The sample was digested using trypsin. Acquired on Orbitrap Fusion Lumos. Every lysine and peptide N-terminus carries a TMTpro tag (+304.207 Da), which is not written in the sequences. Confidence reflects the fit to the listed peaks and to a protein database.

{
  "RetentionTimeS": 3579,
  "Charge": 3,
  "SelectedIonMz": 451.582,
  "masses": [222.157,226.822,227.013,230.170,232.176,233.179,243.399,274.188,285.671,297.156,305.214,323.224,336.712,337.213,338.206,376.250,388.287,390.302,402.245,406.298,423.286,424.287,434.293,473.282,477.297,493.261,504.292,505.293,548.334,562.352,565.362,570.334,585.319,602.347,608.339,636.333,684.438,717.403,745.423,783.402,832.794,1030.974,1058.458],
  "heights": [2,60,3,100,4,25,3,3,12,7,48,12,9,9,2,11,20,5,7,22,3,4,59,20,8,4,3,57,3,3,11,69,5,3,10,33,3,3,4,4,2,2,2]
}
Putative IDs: {"AEMFPAQVR": 0.99}
Mods: only the fixed ones; Molecular formula: C54[13C]7H98N14[15N]2O16S; Calculated mass: 1351.7243 Da; Intensity explained: 43%; Backbone bonds with an ion: 7 of 8; Observed mass: 1351.724 Da; Order taken from the database: V8-R9
Ions assigned:
y5	570.334
b2	505.293
whole tag	305.214
b3	636.333
y4	473.282
y5++	285.671
b1	376.250
a3	608.339
a2	477.297
int(PAQ)	297.156
y3	402.245
b4	783.402
y6	717.403
y2	274.188